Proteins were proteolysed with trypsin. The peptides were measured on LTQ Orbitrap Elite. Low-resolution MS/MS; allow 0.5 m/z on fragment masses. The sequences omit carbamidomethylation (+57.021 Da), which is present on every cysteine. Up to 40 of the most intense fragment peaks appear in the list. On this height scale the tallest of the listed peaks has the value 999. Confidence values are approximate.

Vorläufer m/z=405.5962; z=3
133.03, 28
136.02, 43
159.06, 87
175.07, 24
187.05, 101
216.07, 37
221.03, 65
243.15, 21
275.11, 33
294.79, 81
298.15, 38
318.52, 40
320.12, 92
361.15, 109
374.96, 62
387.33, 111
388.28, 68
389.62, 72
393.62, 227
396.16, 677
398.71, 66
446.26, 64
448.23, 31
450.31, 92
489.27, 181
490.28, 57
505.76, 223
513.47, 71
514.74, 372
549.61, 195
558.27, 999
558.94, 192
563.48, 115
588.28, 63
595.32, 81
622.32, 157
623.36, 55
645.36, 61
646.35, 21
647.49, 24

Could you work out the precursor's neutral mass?
1213.767 Da; that is (m/z − 1.00728) times 3.

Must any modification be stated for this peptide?
Yes, the following: a SILAC label on K5, a SILAC label on K9 and a SILAC label on K10.

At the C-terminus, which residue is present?
Lysine, K.

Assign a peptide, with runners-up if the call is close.
1) VSELK[Label:2H(4)]EELK[Label:2H(4)]K[Label:2H(4)] - 0.99

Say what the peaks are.
y3	396.16
y6++	393.62
y7++	450.31
y8++	514.74
y9++	558.27
b2	187.05
b3-H2O	298.15
a2	159.06

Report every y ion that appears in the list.
y3, y6, y7, y8 and y9.

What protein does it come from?
Heterogeneous nuclear ribonucleoprotein U (HNRNPU, Q00839), residues 13 to 22.